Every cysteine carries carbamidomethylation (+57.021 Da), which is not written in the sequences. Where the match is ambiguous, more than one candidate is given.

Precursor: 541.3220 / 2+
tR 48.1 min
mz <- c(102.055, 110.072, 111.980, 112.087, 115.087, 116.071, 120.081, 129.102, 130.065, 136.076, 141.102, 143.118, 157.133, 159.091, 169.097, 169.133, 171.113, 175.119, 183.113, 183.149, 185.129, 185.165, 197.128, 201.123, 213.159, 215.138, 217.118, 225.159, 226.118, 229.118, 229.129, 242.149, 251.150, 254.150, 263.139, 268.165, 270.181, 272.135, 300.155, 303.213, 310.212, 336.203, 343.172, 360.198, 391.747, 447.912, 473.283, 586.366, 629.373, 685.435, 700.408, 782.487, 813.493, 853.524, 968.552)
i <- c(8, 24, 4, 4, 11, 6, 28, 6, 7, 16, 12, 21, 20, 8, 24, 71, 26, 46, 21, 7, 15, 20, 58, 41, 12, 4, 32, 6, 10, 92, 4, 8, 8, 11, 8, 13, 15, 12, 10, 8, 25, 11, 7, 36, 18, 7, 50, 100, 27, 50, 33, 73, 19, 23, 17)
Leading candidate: LDAPVLLANR
Match probability: 0.99
Could also be: none
Modifications: none
Elemental formula: C48H84N14O14
Calculated monoisotopic mass: 1080.6291 Da
Matched intensity: 68%
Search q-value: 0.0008
Source protein: DRTGG domain-containing protein (Synpcc7942_0863, Q31PX6)
Location: 168-177
Organism: Synechococcus elongatus
Neutral mass: 1080.629 Da
Residues whose order the peaks leave open: A8-N9
Assigned peaks: 175.119 y1+ +R | 360.198 y3+ +AN | 473.283 y4+ +L | 586.366 y5+ +L | 685.435 y6+ +V | 782.487 y7+ +P | 391.747 y7++ | 853.524 y8+ +A | 968.552 y9+ +D | 229.118 b2+ +LD | 300.155 b3+ +A | 272.135 y2-NH3+ | 343.172 y3-NH3+ | 201.123 a2+ | 141.102 AP-CO internal | 157.133 LA-CO internal | 169.097 AP internal | 169.133 PV-CO internal | 185.129 LA internal | 185.165 VL-CO internal | 197.128 PV internal | 213.159 VL internal | 268.165 APV internal | 310.212 PVL internal | 112.087 Imm-R-NH3

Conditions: The specimen is from Synechococcus elongatus PCC 7942 = FACHB-805. Enzyme: trypsin. The mass spectrometer used for acquisition was Q Exactive.